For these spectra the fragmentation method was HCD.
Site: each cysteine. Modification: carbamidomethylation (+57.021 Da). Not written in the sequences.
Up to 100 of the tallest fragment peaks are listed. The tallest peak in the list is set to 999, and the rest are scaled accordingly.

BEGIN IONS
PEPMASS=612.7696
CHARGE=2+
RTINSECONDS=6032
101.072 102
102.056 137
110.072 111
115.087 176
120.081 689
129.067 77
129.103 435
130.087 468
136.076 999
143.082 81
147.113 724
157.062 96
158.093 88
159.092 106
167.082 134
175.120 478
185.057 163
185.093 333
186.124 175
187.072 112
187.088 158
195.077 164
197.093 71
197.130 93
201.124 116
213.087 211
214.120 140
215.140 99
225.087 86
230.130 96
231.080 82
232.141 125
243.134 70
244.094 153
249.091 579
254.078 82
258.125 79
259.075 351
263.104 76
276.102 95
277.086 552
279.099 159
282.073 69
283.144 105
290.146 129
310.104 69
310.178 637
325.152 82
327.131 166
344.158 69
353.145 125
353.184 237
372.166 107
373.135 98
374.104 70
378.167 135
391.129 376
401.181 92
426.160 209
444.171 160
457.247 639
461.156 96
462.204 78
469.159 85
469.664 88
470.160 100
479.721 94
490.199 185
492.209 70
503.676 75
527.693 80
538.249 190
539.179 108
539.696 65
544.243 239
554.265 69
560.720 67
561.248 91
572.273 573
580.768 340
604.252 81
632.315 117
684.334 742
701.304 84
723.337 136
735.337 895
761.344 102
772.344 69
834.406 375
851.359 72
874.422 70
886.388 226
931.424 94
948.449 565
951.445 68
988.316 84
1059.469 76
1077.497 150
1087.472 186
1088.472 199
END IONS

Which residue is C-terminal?
Lysine (K)

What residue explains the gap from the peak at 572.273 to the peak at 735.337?
The gap amounts to 163.064; the matching residue is tyrosine (Y) at residue mass 163.063.

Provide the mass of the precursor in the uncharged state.
The neutral mass is 1223.525 Da, from (m/z − 1.00728) × 2.

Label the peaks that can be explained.
147.113 [y1] | 310.178 [y2] | 457.247 [y3] | 572.273 [y4] | 735.337 [y5] | 834.406 [y6] | 948.449 [y7] | 1077.497 [y8] | 277.086 [b2] | 391.129 [b3] | 490.199 [b4] | 129.103 [y1-H2O] | 130.087 [y1-NH3] | 554.265 [y4-H2O] | 931.424 [y7-NH3] | 213.087 [b2-CH4SO] | 259.075 [b2-H2O] | 327.131 [b3-CH4SO] | 374.104 [b3-NH3] | 851.359 [b7-CH4SO] | 249.091 [a2] | 462.204 [a4] | 580.768 [p-CH4SO++] | 604.252 [p-NH3++] | 186.124 [internal NV-CO] | 214.120 [internal NV] | 244.094 [internal EN] | 263.104 [internal DF] | 279.099 [internal YD] | 378.167 [internal VYD] | 492.209 [internal NVYD] | 102.056 [Imm-E] | 120.081 [Imm-F] | 136.076 [Imm-Y]

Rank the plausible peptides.
* M(+15.99)ENVYDFYK (confidence 0.99)

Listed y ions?
y1, y2, y3, y4, y5, y6, y7 and y8.

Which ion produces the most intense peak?
m/z 136.076 is identified as Imm-Y, representing the immonium ion of tyrosine.

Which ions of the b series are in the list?
b2, b3 and b4.